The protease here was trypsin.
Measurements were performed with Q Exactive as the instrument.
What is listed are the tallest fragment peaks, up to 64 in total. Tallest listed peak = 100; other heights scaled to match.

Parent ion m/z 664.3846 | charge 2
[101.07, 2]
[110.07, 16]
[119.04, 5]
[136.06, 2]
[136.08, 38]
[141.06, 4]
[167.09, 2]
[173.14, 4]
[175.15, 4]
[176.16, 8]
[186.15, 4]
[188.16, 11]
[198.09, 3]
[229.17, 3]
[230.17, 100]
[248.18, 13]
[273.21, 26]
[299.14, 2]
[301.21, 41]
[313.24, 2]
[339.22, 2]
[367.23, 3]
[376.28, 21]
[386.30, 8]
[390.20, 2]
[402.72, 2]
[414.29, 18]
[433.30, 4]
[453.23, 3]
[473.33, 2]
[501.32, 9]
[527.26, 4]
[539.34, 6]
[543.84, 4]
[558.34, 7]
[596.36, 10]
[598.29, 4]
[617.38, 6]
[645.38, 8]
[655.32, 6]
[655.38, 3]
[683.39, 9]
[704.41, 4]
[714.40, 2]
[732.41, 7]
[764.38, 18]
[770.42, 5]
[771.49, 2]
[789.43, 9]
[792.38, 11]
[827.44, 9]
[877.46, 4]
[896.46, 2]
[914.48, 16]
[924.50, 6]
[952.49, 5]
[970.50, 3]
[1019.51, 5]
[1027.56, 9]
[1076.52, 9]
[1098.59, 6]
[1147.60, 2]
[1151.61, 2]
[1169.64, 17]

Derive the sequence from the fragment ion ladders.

The precursor at m/z 664.3846 with charge 2+ has a neutral mass of 1326.755 Da.

y ions in order from the C-terminus, measured from water plus a proton (19.018):
y1 376.28: +357.26 = K(+229.16)
y2 539.34: +163.06 = Y
y3 596.36: +57.02 = G
y4 683.39: +87.03 = S
y5 770.42: +87.03 = S
y6 827.44: +57.02 = G
y7 914.48: +87.04 = S
y8 1027.56: +113.08 = L/I
Last y -> MH+ (whole peptide): 300.20 = A with the terminal +229.16

The b ions, taken from the N-terminus, build up from a proton (1.007):
b1 301.21: +300.20 = A with the terminal +229.16
b2 414.29: +113.08 = L/I
b3 501.32: +87.03 = S
b4 558.34: +57.02 = G
b5 645.38: +87.04 = S
b6 732.41: +87.03 = S
b7 789.43: +57.02 = G
b8 952.49: +163.06 = Y
Last b ion to MH+ minus water: 357.26 = K(+229.16)

Peptide match [+229.1629]-ALSGSSGYK[+229.1629]; calc. mass 1326.755 Da. These steps cannot tell L from I.

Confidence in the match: 99%
Fragment assignments: {"imm(Y)": 136.08, "cleaved tag": 230.17, "a1": 273.21, "b1": 301.21, "y1": 376.28, "a2": 386.30, "b2": 414.29, "a3": 473.33, "b3": 501.32, "y2": 539.34, "b4": 558.34, "y3": 596.36, "a5": 617.38, "b5": 645.38, "prec-H2O^2+": 655.38, "y4": 683.39, "a6": 704.41, "b6-H2O": 714.40, "b6": 732.41, "y5": 770.42, "b7": 789.43, "y6": 827.44, "y7-H2O": 896.46, "y7": 914.48, "a8": 924.50, "b8": 952.49, "y8": 1027.56}